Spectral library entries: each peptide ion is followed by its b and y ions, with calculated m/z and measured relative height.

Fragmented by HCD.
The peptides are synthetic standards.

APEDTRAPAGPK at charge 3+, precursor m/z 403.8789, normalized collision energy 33
x: 399.235, abundance: 100, ann: y8++
x: 521.270, abundance: 75, ann: y10++
x: 569.796, abundance: 56, ann: y11++
x: 456.749, abundance: 23, ann: y9++
x: 244.166, abundance: 14, ann: y2
x: 301.187, abundance: 9, ann: y3
x: 469.277, abundance: 7, ann: y5
x: 169.097, abundance: 6, ann: b2
x: 147.113, abundance: 6, ann: y1
x: 540.314, abundance: 5, ann: y6
x: 912.490, abundance: 5, ann: y9
x: 670.315, abundance: 5, ann: b6
x: 838.405, abundance: 4, ann: b8
x: 335.661, abundance: 4, ann: b6++
x: 797.463, abundance: 3, ann: y8
x: 1041.532, abundance: 3, ann: y10
x: 413.167, abundance: 3, ann: b4
x: 419.706, abundance: 3, ann: b8++
x: 741.353, abundance: 2, ann: b7
x: 372.224, abundance: 2, ann: y4
x: 235.142, abundance: 1, ann: y5++
x: 696.415, abundance: 1, ann: y7

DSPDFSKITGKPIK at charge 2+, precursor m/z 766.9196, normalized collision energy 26
x: 665.890, abundance: 100, ann: y12++
x: 709.406, abundance: 69, ann: y13++
x: 357.250, abundance: 35, ann: y3
x: 1176.589, abundance: 16, ann: b11
x: 971.625, abundance: 14, ann: y9
x: 559.850, abundance: 13, ann: y10++
x: 756.498, abundance: 11, ann: y7
x: 643.414, abundance: 10, ann: y6
x: 890.425, abundance: 9, ann: b8
x: 147.113, abundance: 8, ann: y1
x: 542.366, abundance: 7, ann: y5
x: 884.593, abundance: 6, ann: y8
x: 693.867, abundance: 6, ann: b13++
x: 1118.693, abundance: 6, ann: y10
x: 415.146, abundance: 5, ann: b4
x: 991.473, abundance: 5, ann: b9
x: 649.246, abundance: 5, ann: b6
x: 203.066, abundance: 4, ann: b2
x: 562.214, abundance: 4, ann: b5
x: 1233.720, abundance: 4, ann: y11
x: 637.325, abundance: 3, ann: b12++
x: 777.341, abundance: 3, ann: b7
x: 1386.726, abundance: 3, ann: b13
x: 1048.495, abundance: 3, ann: b10
x: 485.345, abundance: 2, ann: y4
x: 260.197, abundance: 2, ann: y2
x: 617.364, abundance: 2, ann: y11++

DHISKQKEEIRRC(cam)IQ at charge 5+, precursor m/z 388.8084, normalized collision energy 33
x: 253.093, abundance: 100, ann: b2
x: 366.177, abundance: 29, ann: b3
x: 423.242, abundance: 20, ann: y6++
x: 487.764, abundance: 19, ann: y7++
x: 552.285, abundance: 17, ann: y8++
x: 147.076, abundance: 10, ann: y1
x: 616.332, abundance: 8, ann: y9++
x: 680.362, abundance: 8, ann: y10++
x: 525.619, abundance: 8, ann: y12+++
x: 453.209, abundance: 5, ann: b4
x: 419.233, abundance: 4, ann: b7++
x: 581.304, abundance: 3, ann: b5
x: 507.615, abundance: 3, ann: b12+++
x: 548.275, abundance: 3, ann: b9++
x: 496.609, abundance: 2, ann: y11+++
x: 366.700, abundance: 2, ann: y5++
x: 291.156, abundance: 2, ann: b5++
x: 355.185, abundance: 1, ann: b6++
x: 411.224, abundance: 1, ann: y9+++
x: 322.838, abundance: 1, ann: b8+++

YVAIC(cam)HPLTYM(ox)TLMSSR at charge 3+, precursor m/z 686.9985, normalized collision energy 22
x: 898.928, abundance: 100, ann: y15++
x: 899.422, abundance: 70, ann: b15++
x: 263.139, abundance: 31, ann: b2
x: 863.410, abundance: 14, ann: y14++
x: 806.868, abundance: 12, ann: y13++
x: 334.176, abundance: 10, ann: b3
x: 948.462, abundance: 7, ann: y16++
x: 480.223, abundance: 5, ann: y4
x: 658.323, abundance: 4, ann: y11++
x: 694.355, abundance: 4, ann: y6
x: 593.308, abundance: 3, ann: y5
x: 1315.638, abundance: 2, ann: y11
x: 683.320, abundance: 2, ann: b11++
x: 733.844, abundance: 2, ann: b12++
x: 349.183, abundance: 2, ann: y3
x: 790.386, abundance: 2, ann: b13++
x: 175.119, abundance: 2, ann: y1
x: 1105.502, abundance: 1, ann: y9
x: 1055.534, abundance: 1, ann: b9
x: 726.852, abundance: 1, ann: y12++
x: 609.797, abundance: 1, ann: y10++
x: 609.802, abundance: 1, ann: b10++
x: 447.260, abundance: 1, ann: b4
x: 528.271, abundance: 1, ann: b9++
x: 553.254, abundance: 1, ann: y9++

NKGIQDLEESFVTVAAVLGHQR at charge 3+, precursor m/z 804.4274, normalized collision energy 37
x: 851.485, abundance: 100, ann: y8
x: 1051.601, abundance: 63, ann: y10
x: 497.258, abundance: 54, ann: y4
x: 950.553, abundance: 53, ann: y9
x: 780.448, abundance: 51, ann: y7
x: 175.119, abundance: 50, ann: y1
x: 610.342, abundance: 46, ann: y5
x: 769.420, abundance: 33, ann: b7
x: 898.463, abundance: 28, ann: b8
x: 731.365, abundance: 28, ann: b13++
x: 1261.606, abundance: 27, ann: b11
x: 709.410, abundance: 25, ann: y6
x: 1027.505, abundance: 22, ann: b9
x: 1150.669, abundance: 19, ann: y11

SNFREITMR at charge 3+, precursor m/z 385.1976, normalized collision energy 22
x: 476.755, abundance: 100, ann: y7++
x: 407.207, abundance: 51, ann: y3
x: 533.777, abundance: 32, ann: y8++
x: 306.159, abundance: 14, ann: y2
x: 202.082, abundance: 13, ann: b2
x: 175.119, abundance: 12, ann: y1
x: 403.221, abundance: 11, ann: y6++
x: 634.294, abundance: 8, ann: b5
x: 520.291, abundance: 7, ann: y4
x: 204.107, abundance: 4, ann: y3++

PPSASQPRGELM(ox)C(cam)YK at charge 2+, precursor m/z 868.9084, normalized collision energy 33
x: 820.382, abundance: 100, ann: y14++
x: 310.176, abundance: 43, ann: y2
x: 470.207, abundance: 37, ann: y3
x: 147.113, abundance: 28, ann: y1
x: 1007.490, abundance: 26, ann: b10
x: 771.856, abundance: 17, ann: y13++
x: 353.182, abundance: 14, ann: b4
x: 1169.544, abundance: 14, ann: y9
x: 568.273, abundance: 13, ann: b6
x: 282.145, abundance: 12, ann: b3
x: 195.113, abundance: 10, ann: b2
x: 714.324, abundance: 8, ann: b13++

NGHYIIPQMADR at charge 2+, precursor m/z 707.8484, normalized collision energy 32
x: 717.335, abundance: 100, ann: y6
x: 1106.566, abundance: 70, ann: y9
x: 943.503, abundance: 67, ann: y8
x: 309.131, abundance: 56, ann: b3
x: 830.419, abundance: 47, ann: y7
x: 472.194, abundance: 35, ann: b4
x: 585.278, abundance: 28, ann: b5
x: 175.119, abundance: 26, ann: y1
x: 698.362, abundance: 21, ann: b6
x: 622.316, abundance: 20, ann: y10++

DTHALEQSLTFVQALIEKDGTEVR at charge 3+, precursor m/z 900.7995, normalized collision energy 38
x: 561.299, abundance: 100, ann: y5
x: 425.178, abundance: 59, ann: b4
x: 933.464, abundance: 57, ann: y8
x: 354.141, abundance: 52, ann: b3
x: 1046.548, abundance: 51, ann: y9
x: 274.187, abundance: 40, ann: y2
x: 804.421, abundance: 40, ann: y7
x: 1230.669, abundance: 36, ann: y11
x: 1159.632, abundance: 33, ann: y10
x: 676.326, abundance: 33, ann: y6
x: 1358.727, abundance: 30, ann: y12
x: 667.305, abundance: 25, ann: b6
x: 175.119, abundance: 24, ann: y1
x: 882.395, abundance: 22, ann: b8
x: 795.363, abundance: 22, ann: b7
x: 538.262, abundance: 22, ann: b5
x: 1457.796, abundance: 17, ann: y13
x: 1096.527, abundance: 15, ann: b10
x: 548.767, abundance: 12, ann: b10++
x: 1604.864, abundance: 10, ann: y14
x: 1342.664, abundance: 9, ann: b12
x: 402.714, abundance: 9, ann: y7++
x: 523.777, abundance: 8, ann: y9++
x: 995.479, abundance: 7, ann: b9
x: 1243.595, abundance: 6, ann: b11
x: 1705.912, abundance: 6, ann: y15

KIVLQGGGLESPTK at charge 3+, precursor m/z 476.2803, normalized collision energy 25
x: 561.288, abundance: 100, ann: y5
x: 845.436, abundance: 58, ann: y9
x: 454.339, abundance: 51, ann: b4
x: 432.245, abundance: 48, ann: y4
x: 753.462, abundance: 33, ann: b8
x: 731.393, abundance: 28, ann: y7
x: 291.702, abundance: 26, ann: b5++
x: 345.213, abundance: 25, ann: y3
x: 320.213, abundance: 24, ann: b6++
x: 341.255, abundance: 22, ann: b3
x: 788.415, abundance: 15, ann: y8
x: 674.372, abundance: 15, ann: y6
x: 337.690, abundance: 14, ann: y6++
x: 582.397, abundance: 11, ann: b5
x: 348.724, abundance: 9, ann: b7++
x: 639.419, abundance: 7, ann: b6
x: 394.711, abundance: 7, ann: y8++
x: 696.440, abundance: 6, ann: b7
x: 147.113, abundance: 6, ann: y1
x: 366.200, abundance: 6, ann: y7++
x: 487.251, abundance: 6, ann: y10++
x: 423.222, abundance: 6, ann: y9++
x: 866.546, abundance: 5, ann: b9
x: 543.793, abundance: 5, ann: y11++
x: 248.160, abundance: 4, ann: y2
x: 377.235, abundance: 4, ann: b8++
x: 242.186, abundance: 4, ann: b2
x: 227.673, abundance: 2, ann: b4++
x: 173.110, abundance: 2, ann: y3++
x: 216.626, abundance: 1, ann: y4++
x: 498.298, abundance: 1, ann: b10++
x: 281.148, abundance: 1, ann: y5++
x: 433.777, abundance: 1, ann: b9++
x: 973.495, abundance: 1, ann: y10
x: 995.588, abundance: 1, ann: b10
x: 593.327, abundance: 1, ann: y12++
x: 640.864, abundance: 1, ann: b13++
x: 541.814, abundance: 1, ann: b11++
x: 1082.620, abundance: 1, ann: b11
x: 1086.579, abundance: 1, ann: y11

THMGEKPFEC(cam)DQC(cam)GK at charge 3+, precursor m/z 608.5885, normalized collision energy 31
x: 239.114, abundance: 100, ann: b2
x: 793.326, abundance: 87, ann: y13++
x: 1140.445, abundance: 53, ann: y9
x: 609.258, abundance: 50, ann: b10++
x: 727.806, abundance: 31, ann: y12++
x: 370.154, abundance: 24, ann: b3
x: 767.281, abundance: 17, ann: y6
x: 570.726, abundance: 17, ann: y9++
x: 896.324, abundance: 17, ann: y7
x: 634.774, abundance: 14, ann: y10++
x: 364.165, abundance: 13, ann: y3
x: 492.223, abundance: 11, ann: y4
x: 1043.392, abundance: 11, ann: y8
x: 204.134, abundance: 10, ann: y2
x: 607.250, abundance: 8, ann: y5
x: 556.218, abundance: 7, ann: b5
x: 684.313, abundance: 6, ann: b6
x: 147.113, abundance: 5, ann: y1
x: 666.771, abundance: 5, ann: b11++
x: 464.721, abundance: 3, ann: b8++
x: 730.800, abundance: 3, ann: b12++
x: 391.187, abundance: 2, ann: b7++
x: 427.176, abundance: 2, ann: b4
x: 699.295, abundance: 2, ann: y11++
x: 529.242, abundance: 1, ann: b9++
x: 839.326, abundance: 1, ann: b14++
x: 861.855, abundance: 1, ann: y14++
x: 1454.604, abundance: 1, ann: y12
x: 522.200, abundance: 1, ann: y8++

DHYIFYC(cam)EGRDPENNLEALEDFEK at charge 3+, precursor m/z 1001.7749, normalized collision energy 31
x: 253.093, abundance: 100, ann: b2
x: 416.156, abundance: 73, ann: b3
x: 423.224, abundance: 21, ann: y3
x: 529.241, abundance: 16, ann: b4
x: 538.251, abundance: 14, ann: y4
x: 147.113, abundance: 13, ann: y1
x: 851.415, abundance: 10, ann: y7
x: 980.457, abundance: 8, ann: y8
x: 667.293, abundance: 7, ann: y5
x: 1238.042, abundance: 7, ann: y20++
x: 676.309, abundance: 7, ann: b5
x: 780.377, abundance: 7, ann: y6
x: 276.155, abundance: 7, ann: y2
x: 1294.584, abundance: 6, ann: y21++
x: 1547.722, abundance: 5, ann: y13
x: 938.440, abundance: 5, ann: y16++
x: 1164.508, abundance: 4, ann: y19++
x: 1093.541, abundance: 3, ann: y9